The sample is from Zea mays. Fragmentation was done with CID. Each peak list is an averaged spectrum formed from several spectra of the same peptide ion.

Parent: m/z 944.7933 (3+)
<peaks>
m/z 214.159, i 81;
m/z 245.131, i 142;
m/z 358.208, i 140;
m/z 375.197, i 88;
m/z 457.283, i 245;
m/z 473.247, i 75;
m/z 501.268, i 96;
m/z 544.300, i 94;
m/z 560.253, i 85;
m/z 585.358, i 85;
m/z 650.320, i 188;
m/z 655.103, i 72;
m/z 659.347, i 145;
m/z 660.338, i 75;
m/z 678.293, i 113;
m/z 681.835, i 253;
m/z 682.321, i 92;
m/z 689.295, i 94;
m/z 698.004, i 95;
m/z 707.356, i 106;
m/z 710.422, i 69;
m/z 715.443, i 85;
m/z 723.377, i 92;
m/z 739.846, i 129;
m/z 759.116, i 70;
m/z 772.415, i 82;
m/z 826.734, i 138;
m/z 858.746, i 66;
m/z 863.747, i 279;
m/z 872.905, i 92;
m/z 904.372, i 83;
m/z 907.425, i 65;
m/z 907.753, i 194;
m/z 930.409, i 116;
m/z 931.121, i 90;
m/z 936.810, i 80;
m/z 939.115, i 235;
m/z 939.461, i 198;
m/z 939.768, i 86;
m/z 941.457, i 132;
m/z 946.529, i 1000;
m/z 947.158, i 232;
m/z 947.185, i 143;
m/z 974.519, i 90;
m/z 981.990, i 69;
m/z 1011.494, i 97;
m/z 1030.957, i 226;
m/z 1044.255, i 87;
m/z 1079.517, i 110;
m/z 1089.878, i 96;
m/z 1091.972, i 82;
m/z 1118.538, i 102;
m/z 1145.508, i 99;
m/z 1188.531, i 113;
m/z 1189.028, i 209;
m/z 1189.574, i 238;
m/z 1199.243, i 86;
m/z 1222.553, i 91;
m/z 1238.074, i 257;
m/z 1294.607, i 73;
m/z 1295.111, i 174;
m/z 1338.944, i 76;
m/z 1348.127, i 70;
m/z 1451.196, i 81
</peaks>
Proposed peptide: LMIVSDLDHTMVDHHDEENLSLLR 90%
PTMs: none | Theoretical neutral mass: 2831.3582 Da | Protein match: Sucrose-phosphatase 1 (SPP1, Q9FQ11) | Protein's organism: Zea mays | Order taken from the database: L1-M2, D8-D13, N19-R24
Identified fragments:
<peaks>
m/z 214.159, i 81, annotation ?;
m/z 245.131, i 142, annotation b2;
m/z 358.208, i 140, annotation b3;
m/z 375.197, i 88, annotation ?;
m/z 457.283, i 245, annotation b4;
m/z 473.247, i 75, annotation ?;
m/z 501.268, i 96, annotation ?;
m/z 544.300, i 94, annotation b5;
m/z 560.253, i 85, annotation ?;
m/z 585.358, i 85, annotation ?;
m/z 650.320, i 188, annotation ?;
m/z 655.103, i 72, annotation ?;
m/z 659.347, i 145, annotation b6;
m/z 660.338, i 75, annotation ?;
m/z 678.293, i 113, annotation ?;
m/z 681.835, i 253, annotation y11++;
m/z 682.321, i 92, annotation ?;
m/z 689.295, i 94, annotation ?;
m/z 698.004, i 95, annotation ?;
m/z 707.356, i 106, annotation ?;
m/z 710.422, i 69, annotation ?;
m/z 715.443, i 85, annotation y6;
m/z 723.377, i 92, annotation ?;
m/z 739.846, i 129, annotation ?;
m/z 759.116, i 70, annotation ?;
m/z 772.415, i 82, annotation b7;
m/z 826.734, i 138, annotation ?;
m/z 858.746, i 66, annotation ?;
m/z 863.747, i 279, annotation ?;
m/z 872.905, i 92, annotation b15++;
m/z 904.372, i 83, annotation ?;
m/z 907.425, i 65, annotation ?;
m/z 907.753, i 194, annotation ?;
m/z 930.409, i 116, annotation b16++;
m/z 931.121, i 90, annotation ?;
m/z 936.810, i 80, annotation ?;
m/z 939.115, i 235, annotation precursor-NH3+++;
m/z 939.461, i 198, annotation precursor-NH3+++ isotope;
m/z 939.768, i 86, annotation ?;
m/z 941.457, i 132, annotation ?;
m/z 946.529, i 1000, annotation ?;
m/z 947.158, i 232, annotation ?;
m/z 947.185, i 143, annotation ?;
m/z 974.519, i 90, annotation ?;
m/z 981.990, i 69, annotation ?;
m/z 1011.494, i 97, annotation ?;
m/z 1030.957, i 226, annotation y17++;
m/z 1044.255, i 87, annotation ?;
m/z 1079.517, i 110, annotation ?;
m/z 1089.878, i 96, annotation ?;
m/z 1091.972, i 82, annotation ?;
m/z 1118.538, i 102, annotation ?;
m/z 1145.508, i 99, annotation ?;
m/z 1188.531, i 113, annotation y20++;
m/z 1189.028, i 209, annotation y20++ isotope;
m/z 1189.574, i 238, annotation ?;
m/z 1199.243, i 86, annotation ?;
m/z 1222.553, i 91, annotation ?;
m/z 1238.074, i 257, annotation y21++;
m/z 1294.607, i 73, annotation y22++;
m/z 1295.111, i 174, annotation y22++ isotope;
m/z 1338.944, i 76, annotation ?;
m/z 1348.127, i 70, annotation ?;
m/z 1451.196, i 81, annotation ?
</peaks>